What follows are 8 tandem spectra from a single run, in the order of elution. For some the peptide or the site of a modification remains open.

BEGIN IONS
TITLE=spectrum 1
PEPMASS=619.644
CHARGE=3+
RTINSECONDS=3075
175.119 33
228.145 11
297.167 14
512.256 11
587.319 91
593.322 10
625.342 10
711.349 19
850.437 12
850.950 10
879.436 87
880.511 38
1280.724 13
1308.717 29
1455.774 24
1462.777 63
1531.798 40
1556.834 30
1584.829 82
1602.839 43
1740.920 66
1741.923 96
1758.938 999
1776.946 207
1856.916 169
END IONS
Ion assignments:
- 1856.916: p
- 879.436: y(7)
- 1584.829: b(14)-H3PO4
- 1462.777: y(12)
- 1602.839: y(14)-H3PO4
- 1531.798: y(13)-H3PO4
- 880.511: b(8)-H3PO4
- 175.119: y(1)
- 1308.717: b(12)-H3PO4
- 1455.774: b(13)-H3PO4
- 711.349: y(5)
- 297.167: b(3)-H3PO4
- 512.256: b(5)-H3PO4
- 228.145: b(2)
- 625.342: b(6)-H3PO4
Top candidate: RAS[Phospho]SQIVRPAPYFER (highly likely); RASS[Phospho]QIVRPAPYFER (less likely)
Modified residues: phosphorylation on S3
Chemical formula: C79H126N25O25P
Cleavages seen: 5 of 14

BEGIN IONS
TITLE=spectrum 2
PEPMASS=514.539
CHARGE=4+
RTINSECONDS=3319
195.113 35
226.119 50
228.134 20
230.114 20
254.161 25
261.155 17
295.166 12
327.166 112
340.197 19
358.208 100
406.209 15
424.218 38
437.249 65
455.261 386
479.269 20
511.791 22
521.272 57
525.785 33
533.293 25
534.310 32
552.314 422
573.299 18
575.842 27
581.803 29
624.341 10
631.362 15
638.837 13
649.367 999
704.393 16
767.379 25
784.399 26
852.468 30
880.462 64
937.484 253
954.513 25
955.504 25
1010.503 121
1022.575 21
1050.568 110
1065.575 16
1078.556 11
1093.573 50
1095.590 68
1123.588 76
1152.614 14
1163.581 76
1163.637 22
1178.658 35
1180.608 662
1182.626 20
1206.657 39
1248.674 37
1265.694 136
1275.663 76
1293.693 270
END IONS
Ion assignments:
- 649.367: y(7)
- 1180.608: b(12)
- 552.314: y(6)
- 455.261: y(5)
- 1293.693: b(13)
- 1265.694: a(13)
- 1010.503: b(10)
- 358.208: y(4)
- 1123.588: b(11)
- 1163.581: b(12)-NH3
- 1095.590: a(11)
- 226.119: b(2)-H2O
- 195.113: PP internal
- 581.803: b(12)-H2O²⁺
- 254.161: PR internal
- 479.269: b(4)-H2O
- 228.134: y(5)²⁺
- 340.197: y(4)-H2O
- 261.155: y(3)
- 406.209: PPPGG internal
- 1152.614: a(12)
- 638.837: b(13)-NH3²⁺
Top candidate: DKPRPQSSGGLGLLPPPPGGK (highly likely)
Modified residues: none
Chemical formula: C91H151N27O27
Cleavages seen: 9 of 20

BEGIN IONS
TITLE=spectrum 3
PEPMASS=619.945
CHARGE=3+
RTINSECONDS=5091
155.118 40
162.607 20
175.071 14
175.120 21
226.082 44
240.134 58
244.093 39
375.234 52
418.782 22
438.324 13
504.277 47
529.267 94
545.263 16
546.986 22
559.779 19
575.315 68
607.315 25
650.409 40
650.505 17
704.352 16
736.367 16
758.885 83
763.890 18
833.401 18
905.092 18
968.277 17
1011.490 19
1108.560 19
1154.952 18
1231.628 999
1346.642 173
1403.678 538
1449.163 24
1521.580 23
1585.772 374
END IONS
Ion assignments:
- 1231.628: y(10)
- 1403.678: y(12)
- 1585.772: y(14)-H3PO4
- 1346.642: y(11)
- 758.885: y(13)²⁺
- 575.315: y(5)
- 375.234: y(3)
- 504.277: y(4)
- 244.093: b(3)-H3PO4
- 607.315: y(10)-H2O²⁺
- 175.120: y(1)
- 559.779: y(9)²⁺
- 833.401: y(7)
- 704.352: y(6)
- 175.071: b(2)
Top candidate: SSS[Phospho]LGDIREEEAELSR (more likely than not); S[Phospho]SSLGDIREEEAELSR (less likely); SS[Phospho]SLGDIREEEAELSR (less likely)

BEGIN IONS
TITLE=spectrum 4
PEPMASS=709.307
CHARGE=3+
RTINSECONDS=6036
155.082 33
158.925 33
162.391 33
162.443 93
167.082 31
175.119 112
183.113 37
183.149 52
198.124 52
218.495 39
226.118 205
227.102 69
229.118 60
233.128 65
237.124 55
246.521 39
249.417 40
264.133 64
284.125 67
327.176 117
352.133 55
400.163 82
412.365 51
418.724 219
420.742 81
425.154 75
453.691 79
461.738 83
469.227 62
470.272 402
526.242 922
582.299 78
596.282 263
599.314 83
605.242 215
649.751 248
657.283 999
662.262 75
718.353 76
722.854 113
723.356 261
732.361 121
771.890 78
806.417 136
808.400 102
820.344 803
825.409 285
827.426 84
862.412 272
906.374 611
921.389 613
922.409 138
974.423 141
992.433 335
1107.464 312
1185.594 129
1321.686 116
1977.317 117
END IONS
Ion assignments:
- 657.283: y(5)
- 526.242: y(4)
- 820.344: y(6)
- 921.389: y(7)
- 906.374: b(8)
- 992.433: y(8)
- 1107.464: y(9)
- 605.242: b(5)-H2O
- 974.423: y(8)-H2O
- 327.176: b(3)-H3PO4
- 175.119: y(1)
- 808.400: b(8)-H3PO4
- 453.691: b(8)²⁺
- 582.299: b(6)-H3PO4
- 662.262: b(6)-H2O
- 425.154: b(3)
- 227.102: PE internal
- 284.125: GPE internal
- 469.227: y(3)
- 229.118: LD internal
- 352.133: YMG internal
- 155.082: GP internal
Top candidate: SRT[Phospho]PTGPELDATYMGYMR (more likely than not); S[Phospho]RTPTGPELDATYMGYMR (less likely)

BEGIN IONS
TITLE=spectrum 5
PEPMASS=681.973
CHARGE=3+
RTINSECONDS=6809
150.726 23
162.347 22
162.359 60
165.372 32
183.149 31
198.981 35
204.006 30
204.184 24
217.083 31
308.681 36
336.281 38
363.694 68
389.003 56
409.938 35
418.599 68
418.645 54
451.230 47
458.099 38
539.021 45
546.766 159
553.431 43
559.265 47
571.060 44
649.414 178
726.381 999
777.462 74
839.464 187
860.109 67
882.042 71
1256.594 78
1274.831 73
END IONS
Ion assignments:
- 726.381: y(6)
- 839.464: y(7)
- 363.694: y(6)²⁺
- 217.083: b(2)
Top candidate: TDSRS[Phospho]PGSSSYLPSFFTK (less likely); TDS[Phospho]RSPGSSSYLPSFFTK (less likely); TDSRSPGSS[Phospho]SYLPSFFTK (less likely); TDSRSPGS[Phospho]SSYLPSFFTK (less likely)

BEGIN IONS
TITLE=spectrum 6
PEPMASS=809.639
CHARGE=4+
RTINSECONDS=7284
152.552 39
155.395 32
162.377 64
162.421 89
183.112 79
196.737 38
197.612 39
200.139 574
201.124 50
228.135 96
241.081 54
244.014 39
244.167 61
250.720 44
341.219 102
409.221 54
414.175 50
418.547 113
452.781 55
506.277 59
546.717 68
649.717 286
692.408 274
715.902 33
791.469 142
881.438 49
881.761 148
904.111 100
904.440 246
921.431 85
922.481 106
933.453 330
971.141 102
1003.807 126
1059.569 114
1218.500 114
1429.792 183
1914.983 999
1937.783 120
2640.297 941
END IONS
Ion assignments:
- 1914.983: y(17)
- 200.139: a(2)
- 692.408: y(6)
- 1429.792: y(12)
- 791.469: y(7)
- 1059.569: y(9)
- 341.219: b(3)
- 228.135: b(2)
- 183.112: LS-H2O internal
- 409.221: y(3)
- 201.124: LS internal
Top candidate: NLLSS[Phospho]PEGEDKAPSDADLKEHMVGIIFSR (more likely than not); NLLS[Phospho]SPEGEDKAPSDADLKEHMVGIIFSR (less likely); NLLSSPEGEDKAPS[Phospho]DADLKEHMVGIIFSR (less likely)

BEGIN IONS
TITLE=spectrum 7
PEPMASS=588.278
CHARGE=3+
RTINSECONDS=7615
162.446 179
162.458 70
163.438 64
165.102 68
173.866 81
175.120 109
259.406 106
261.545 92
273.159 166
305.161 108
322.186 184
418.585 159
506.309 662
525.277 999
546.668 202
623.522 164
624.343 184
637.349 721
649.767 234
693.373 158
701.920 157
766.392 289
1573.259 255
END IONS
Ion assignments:
- 525.277: b(5)-H3PO4
- 637.349: y(5)
- 506.309: y(4)
- 766.392: y(6)
- 624.343: b(6)-H3PO4
- 322.186: y(2)
- 175.120: y(1)
- 305.161: y(2)-NH3
Top candidate: RADS[Phospho]LVSSTEMALFR (highly likely)
Modified residues: phosphorylation on S4
Chemical formula: C71H120N21O27PS
Cleavages seen: 5 of 14

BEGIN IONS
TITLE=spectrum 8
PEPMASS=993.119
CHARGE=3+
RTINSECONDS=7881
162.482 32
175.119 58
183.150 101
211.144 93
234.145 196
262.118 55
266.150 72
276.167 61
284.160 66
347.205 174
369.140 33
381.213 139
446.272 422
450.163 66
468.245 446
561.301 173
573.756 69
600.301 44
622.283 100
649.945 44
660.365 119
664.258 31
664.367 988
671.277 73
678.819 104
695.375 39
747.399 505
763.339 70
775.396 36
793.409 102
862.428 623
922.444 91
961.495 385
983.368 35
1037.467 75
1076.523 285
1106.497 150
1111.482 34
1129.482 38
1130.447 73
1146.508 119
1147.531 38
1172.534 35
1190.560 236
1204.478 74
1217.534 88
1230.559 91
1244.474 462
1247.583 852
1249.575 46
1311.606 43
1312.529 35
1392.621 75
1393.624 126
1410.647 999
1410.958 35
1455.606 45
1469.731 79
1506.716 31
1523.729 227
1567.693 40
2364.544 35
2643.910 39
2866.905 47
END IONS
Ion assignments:
- 1410.647: y(13)
- 1247.583: y(12)
- 862.428: y(8)
- 747.399: y(7)
- 1244.474: b(11)
- 446.272: y(4)
- 961.495: y(9)
- 1076.523: y(10)
- 1190.560: y(11)
- 1523.729: y(14)
- 347.205: y(3)
- 561.301: y(5)
- 1393.624: y(13)-NH3
- 660.365: y(6)
- 1146.508: b(11)-H3PO4
- 678.819: b(13)-H3PO4²⁺
- 183.150: PL-CO internal
- 622.283: b(12)-H3PO4²⁺
- 211.144: PL internal
- 1230.559: y(12)-NH3
- 1217.534: b(23)-H3PO4²⁺
- 1469.731: b(14)-H3PO4
- 1392.621: y(13)-H2O
- 1130.447: b(10)
- 671.277: b(12)²⁺
- 573.756: b(11)-H3PO4²⁺
- 450.163: YGND internal
- 276.167: y(2)
- 175.119: y(1)
- 262.118: FN internal
- 1567.693: b(14)
- 1147.531: y(21)-H2O²⁺
- 1172.534: y(11)-H2O
- 983.368: b(9)
- 1506.716: y(14)-NH3
Top candidate: DKAS[Phospho]PSSTEFNPLIYGNDVDSVDVATR (more likely than not); DKASPS[Phospho]STEFNPLIYGNDVDSVDVATR (less likely); DKASPSS[Phospho]TEFNPLIYGNDVDSVDVATR (less likely)

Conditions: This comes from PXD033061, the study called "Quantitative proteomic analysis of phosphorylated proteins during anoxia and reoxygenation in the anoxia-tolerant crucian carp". Organism of origin: Carassius carassius. Sample details: material: brain; extract: phosphopeptides (TiO2 enrichment). The peptides come from proteins digested with trypsin. Spectra were acquired on Q Exactive.